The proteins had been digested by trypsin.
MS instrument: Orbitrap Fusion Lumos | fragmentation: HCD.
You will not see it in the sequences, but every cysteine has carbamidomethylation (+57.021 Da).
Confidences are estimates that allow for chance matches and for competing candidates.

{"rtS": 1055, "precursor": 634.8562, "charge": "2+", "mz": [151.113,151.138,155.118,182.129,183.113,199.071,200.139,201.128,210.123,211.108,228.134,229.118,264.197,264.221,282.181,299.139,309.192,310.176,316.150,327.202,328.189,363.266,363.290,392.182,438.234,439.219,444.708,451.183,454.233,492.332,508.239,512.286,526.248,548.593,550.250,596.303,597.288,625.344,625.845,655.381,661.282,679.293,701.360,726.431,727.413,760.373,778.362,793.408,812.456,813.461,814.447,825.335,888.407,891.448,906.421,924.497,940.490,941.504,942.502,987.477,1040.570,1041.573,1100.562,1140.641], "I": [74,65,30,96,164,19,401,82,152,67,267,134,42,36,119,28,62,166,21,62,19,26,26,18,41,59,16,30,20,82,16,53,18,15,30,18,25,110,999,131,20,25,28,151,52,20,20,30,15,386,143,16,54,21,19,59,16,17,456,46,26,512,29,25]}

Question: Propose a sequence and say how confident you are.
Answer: QVVESAYEVIK[+4.0251] (prob. 99%)

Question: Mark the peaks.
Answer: {"y1+": 151.138, "y2+": 264.221, "y3+": 363.290, "y4+": 492.332, "y6+": 726.431, "y7+": 813.461, "y8+": 942.502, "y9+": 1041.573, "y10+": 1140.641, "b2+": 228.134, "b3+": 327.202, "b8+": 906.421, "y8-H2O+": 924.497, "y9-H2O++": 512.286, "b2-H2O+": 210.123, "b2-NH3+": 211.108, "b3-H2O+": 309.192, "b3-NH3+": 310.176, "b4-H2O+": 438.234, "b4-NH3+": 439.219, "b5-NH3+": 526.248, "b6-H2O+": 596.303, "b6-NH3+": 597.288, "b8-H2O+": 888.407, "b9-H2O+": 987.477, "b10-H2O+": 1100.562, "a2+": 200.139, "precursor-H2O++": 625.845, "internal-VE": 229.118, "internal-VES": 316.150, "internal-VVE": 328.189, "internal-YEV": 392.182, "internal-ESAY": 451.183}

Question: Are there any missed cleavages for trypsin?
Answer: Missed sites: 0.

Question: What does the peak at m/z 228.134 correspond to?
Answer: What appears at m/z 228.134 is b2+, namely the first 2 residues (QV), charge 1+.

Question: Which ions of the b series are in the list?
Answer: b2, b3 and b8.

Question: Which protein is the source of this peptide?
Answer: L-lactate dehydrogenase A chain (LDHA, P00338), residues 233 to 243.